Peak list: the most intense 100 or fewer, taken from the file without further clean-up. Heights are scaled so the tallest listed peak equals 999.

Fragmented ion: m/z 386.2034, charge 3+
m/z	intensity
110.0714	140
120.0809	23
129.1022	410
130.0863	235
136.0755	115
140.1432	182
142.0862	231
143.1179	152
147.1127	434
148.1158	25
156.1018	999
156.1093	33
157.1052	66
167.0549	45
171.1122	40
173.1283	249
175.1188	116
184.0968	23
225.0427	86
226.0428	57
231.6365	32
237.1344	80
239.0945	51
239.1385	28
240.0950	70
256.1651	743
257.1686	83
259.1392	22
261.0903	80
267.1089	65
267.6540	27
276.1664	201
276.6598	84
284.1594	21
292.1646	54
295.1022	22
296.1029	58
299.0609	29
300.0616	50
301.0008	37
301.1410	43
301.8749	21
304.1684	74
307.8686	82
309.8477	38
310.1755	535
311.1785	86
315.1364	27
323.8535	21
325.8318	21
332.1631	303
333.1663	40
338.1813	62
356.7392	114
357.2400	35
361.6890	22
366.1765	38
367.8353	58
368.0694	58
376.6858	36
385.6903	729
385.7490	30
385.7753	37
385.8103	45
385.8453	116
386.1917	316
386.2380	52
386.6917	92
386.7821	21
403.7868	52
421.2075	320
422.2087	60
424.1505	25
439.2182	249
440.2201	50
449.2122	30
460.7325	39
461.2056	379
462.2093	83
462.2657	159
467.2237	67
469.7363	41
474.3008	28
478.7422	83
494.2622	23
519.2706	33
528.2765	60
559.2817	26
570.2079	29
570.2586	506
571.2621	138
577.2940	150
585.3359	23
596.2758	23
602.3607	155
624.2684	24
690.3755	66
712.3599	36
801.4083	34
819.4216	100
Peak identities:
ion	m/z
imm H	110.0714
a2+	173.1283
y1+	175.1188
y3++	231.6365
y2-NH3+	259.1392
y2+	276.1664
b3+	338.1813
b4-H2O+	449.2122
y3+	462.2657
b4+	467.2237
y7-H2O++	469.7363
y7++	478.7422
y8-H2O++	519.2706
y8++	528.2765
y4-H2O+	559.2817
y4+	577.2940
y5+	690.3755
y6-H2O+	801.4083
y6+	819.4216
Proposed sequence: TVHELDK(cm)TR
Probability: 0.75
Other contenders: another sequence or form, 0.25
Observed mass: 1155.588 Da

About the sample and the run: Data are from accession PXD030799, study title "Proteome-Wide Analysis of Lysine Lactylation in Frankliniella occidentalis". Origin (species): Frankliniella sp. BIOUG14947-G11. Sample conditions: material: whole insect; extract: anti-lactyllysine immunoaffinity enrichment. Digested with trypsin. The fragmentation method was HCD, and the measurements were made on Q Exactive HF.